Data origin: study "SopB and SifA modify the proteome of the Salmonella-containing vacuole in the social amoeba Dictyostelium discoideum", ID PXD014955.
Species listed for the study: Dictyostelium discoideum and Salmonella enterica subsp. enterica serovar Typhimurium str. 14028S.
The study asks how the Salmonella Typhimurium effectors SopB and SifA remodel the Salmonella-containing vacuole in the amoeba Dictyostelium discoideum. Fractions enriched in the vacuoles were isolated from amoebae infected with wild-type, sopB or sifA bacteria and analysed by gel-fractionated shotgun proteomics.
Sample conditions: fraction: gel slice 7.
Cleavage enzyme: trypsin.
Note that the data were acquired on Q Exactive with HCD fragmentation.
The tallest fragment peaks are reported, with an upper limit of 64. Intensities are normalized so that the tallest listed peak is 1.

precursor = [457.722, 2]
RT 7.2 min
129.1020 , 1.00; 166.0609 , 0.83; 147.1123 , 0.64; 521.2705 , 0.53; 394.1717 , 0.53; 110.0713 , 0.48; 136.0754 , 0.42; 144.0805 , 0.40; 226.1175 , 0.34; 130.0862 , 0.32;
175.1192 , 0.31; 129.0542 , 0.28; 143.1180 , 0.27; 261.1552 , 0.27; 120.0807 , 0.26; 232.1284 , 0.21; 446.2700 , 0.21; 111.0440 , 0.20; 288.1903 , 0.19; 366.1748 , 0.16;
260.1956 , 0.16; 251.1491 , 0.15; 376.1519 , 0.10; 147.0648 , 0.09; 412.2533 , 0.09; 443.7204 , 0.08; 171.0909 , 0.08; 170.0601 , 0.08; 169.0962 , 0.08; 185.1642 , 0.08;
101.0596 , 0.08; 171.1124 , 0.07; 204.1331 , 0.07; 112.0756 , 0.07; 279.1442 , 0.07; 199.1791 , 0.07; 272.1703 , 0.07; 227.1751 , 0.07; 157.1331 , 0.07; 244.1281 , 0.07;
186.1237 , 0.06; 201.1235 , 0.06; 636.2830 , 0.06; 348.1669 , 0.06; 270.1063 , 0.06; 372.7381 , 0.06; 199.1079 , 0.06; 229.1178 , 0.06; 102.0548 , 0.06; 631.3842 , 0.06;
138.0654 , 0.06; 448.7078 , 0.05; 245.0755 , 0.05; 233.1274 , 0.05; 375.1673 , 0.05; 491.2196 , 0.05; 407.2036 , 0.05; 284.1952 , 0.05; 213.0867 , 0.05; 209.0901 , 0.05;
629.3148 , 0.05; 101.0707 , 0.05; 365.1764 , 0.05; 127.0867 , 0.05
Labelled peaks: 147.1123 -> y1 +K | 261.1552 -> y2 +N | 521.2705 -> y4 +PY | 166.0609 -> b1 +[Formyl]-H | 279.1442 -> b2 +I | 394.1717 -> b3 +D | 491.2196 -> b4 +P | 129.1020 -> y1-H2O | 130.0862 -> y1-NH3 | 244.1281 -> y2-NH3 | 376.1519 -> b6-NH3++ | 138.0654 -> a1 | 251.1491 -> a2 | 366.1748 -> a3 | 201.1235 -> internal ID-CO | 213.0867 -> internal DP | 229.1178 -> internal ID | 375.1673 -> internal PYN | 110.0713 -> imm H | 136.0754 -> imm Y
Peptide candidates:
- [Formyl]-HIDPYNK, probability 0.90
Monoisotopic mass: 913.4294 Da
Explained intensity: 54%
Cleavages seen: 6 of 6
Protein match: 3beta-hydroxysteroid dehydrogenase (DDB_G0281487, Q54TU9)
Position in protein: 133-139
Measured neutral mass: 913.429 Da
Order taken from the database: none